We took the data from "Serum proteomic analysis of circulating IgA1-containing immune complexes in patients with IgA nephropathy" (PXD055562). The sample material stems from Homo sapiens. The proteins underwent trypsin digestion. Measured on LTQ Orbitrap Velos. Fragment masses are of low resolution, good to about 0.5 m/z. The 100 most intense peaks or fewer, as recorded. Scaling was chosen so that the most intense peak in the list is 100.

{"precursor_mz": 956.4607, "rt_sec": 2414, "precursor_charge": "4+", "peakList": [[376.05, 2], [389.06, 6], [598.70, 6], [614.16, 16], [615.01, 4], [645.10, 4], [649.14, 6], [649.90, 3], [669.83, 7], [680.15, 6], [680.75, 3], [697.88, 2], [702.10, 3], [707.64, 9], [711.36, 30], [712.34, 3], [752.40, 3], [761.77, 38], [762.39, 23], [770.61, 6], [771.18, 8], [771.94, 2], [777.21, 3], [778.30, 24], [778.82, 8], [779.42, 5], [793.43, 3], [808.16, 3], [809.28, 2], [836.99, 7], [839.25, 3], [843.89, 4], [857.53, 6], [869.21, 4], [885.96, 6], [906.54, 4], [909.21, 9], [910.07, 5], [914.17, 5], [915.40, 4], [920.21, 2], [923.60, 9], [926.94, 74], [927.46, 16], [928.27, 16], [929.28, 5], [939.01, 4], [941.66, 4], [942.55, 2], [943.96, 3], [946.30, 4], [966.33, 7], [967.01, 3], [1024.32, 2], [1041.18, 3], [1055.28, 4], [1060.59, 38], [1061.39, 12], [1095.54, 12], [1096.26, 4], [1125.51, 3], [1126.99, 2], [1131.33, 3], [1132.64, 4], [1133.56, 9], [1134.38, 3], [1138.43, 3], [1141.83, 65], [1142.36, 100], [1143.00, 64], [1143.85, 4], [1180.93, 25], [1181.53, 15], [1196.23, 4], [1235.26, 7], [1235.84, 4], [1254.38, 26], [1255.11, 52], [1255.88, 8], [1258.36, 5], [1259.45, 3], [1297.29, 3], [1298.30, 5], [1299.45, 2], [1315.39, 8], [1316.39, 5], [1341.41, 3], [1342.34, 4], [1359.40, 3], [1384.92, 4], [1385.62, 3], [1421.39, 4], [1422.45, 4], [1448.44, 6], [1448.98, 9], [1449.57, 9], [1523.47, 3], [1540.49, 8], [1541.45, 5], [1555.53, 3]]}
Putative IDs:
#1 IGRFGYGYGPYQPVPEQPLYPQPYQPQYQQYT (prob. 90%)
Modified residues: none
Chemical formula: C182H248N42O50
Monoisotopic mass: 3821.8154 Da
Cleavages seen: 5 of 31
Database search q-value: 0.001
Source protein: Statherin (STATH, P02808)
Taxon: Homo sapiens
Precursor neutral mass: 3821.814 Da
Order not shown by the fragments: I1-V14, P15-L19, P21-Q22, P23-Q25, P26-T32
Annotation:
m/z 927.46: y7+
m/z 1315.39: y10+
m/z 778.30: b14++
m/z 1060.59: b19++
m/z 1142.36: b20++
m/z 1255.11: b22++
m/z 1448.98: b25++
m/z 1181.53: b21-H2O++
m/z 1316.39: y10+ isotope